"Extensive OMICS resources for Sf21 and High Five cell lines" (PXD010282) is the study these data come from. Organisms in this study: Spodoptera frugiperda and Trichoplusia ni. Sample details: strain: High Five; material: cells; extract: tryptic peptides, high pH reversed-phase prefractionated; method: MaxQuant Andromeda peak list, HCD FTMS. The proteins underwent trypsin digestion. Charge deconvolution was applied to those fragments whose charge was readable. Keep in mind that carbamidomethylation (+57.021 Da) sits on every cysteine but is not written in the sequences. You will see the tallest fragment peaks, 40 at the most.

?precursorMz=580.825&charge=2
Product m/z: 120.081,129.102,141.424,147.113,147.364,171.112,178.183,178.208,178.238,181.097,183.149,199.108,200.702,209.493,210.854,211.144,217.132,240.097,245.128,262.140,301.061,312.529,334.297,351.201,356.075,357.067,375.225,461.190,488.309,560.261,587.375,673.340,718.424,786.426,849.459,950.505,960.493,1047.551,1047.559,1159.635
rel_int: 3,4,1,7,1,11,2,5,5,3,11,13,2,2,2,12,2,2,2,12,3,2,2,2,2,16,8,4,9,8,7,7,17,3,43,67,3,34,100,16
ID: IPTMMVLLDK
Conf.: very high, 99%
Modified residues: none
Formula: C52H93N11O14S2
Monoisotopic mass: 1159.6345 Da
Protein match: Protein TANC2 isoform X1 (LOC113505309, A0A7E5WT23)
Residues: 1282-1291
Protein's organism: Trichoplusia ni
Peak identities: {"y1": 147.113, "y2": 262.140, "y3": 375.225, "y4": 488.309, "y5": 587.375, "y6": 718.424, "y7": 849.459, "y8": 950.505, "y9": 1047.559, "b2": 211.144, "b6": 673.340, "b7": 786.426, "y1-18": 129.102, "y6-17^2+": 351.201, "a2": 183.149, "int PT-28": 171.112, "int PT-18": 181.097, "int PT": 199.108, "int PTMM": 461.190, "int PTMMV": 560.261}